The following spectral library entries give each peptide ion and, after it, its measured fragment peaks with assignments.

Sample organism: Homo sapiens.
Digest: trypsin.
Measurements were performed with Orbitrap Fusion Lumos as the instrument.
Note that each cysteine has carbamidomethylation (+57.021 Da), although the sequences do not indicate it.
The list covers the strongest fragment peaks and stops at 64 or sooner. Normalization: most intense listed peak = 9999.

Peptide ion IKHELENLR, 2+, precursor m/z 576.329
110.07 [1477] "imm. H"
129.10 [4245]
135.11 [235]
136.08 [245]
140.94 [220]
147.11 [276]
151.70 [229]
157.10 [446]
175.12 [458] "y1"
185.09 [372]
201.12 [227]
206.95 [270]
213.62 [212]
231.12 [875]
242.19 [923] "b2"
248.16 [449]
267.11 [766] "internal HE"
305.77 [250]
361.23 [431] "b3-H2O"
379.24 [404] "b3"
402.25 [377] "y3"
455.74 [9999] "y7++"
456.18 [397]
484.24 [272]
487.81 [330]
508.29 [372] "b4"
519.79 [1842] "y8++"
531.29 [686] "y4"
644.37 [2732] "y5"
734.29 [353]
755.41 [501] "y6-H2O"
773.41 [4170] "y6"
804.39 [338]
893.45 [267] "y7-NH3"
898.41 [299]
910.47 [6337] "y7"
967.47 [392]
1054.49 [439]
1055.52 [387]
Confidence: 99%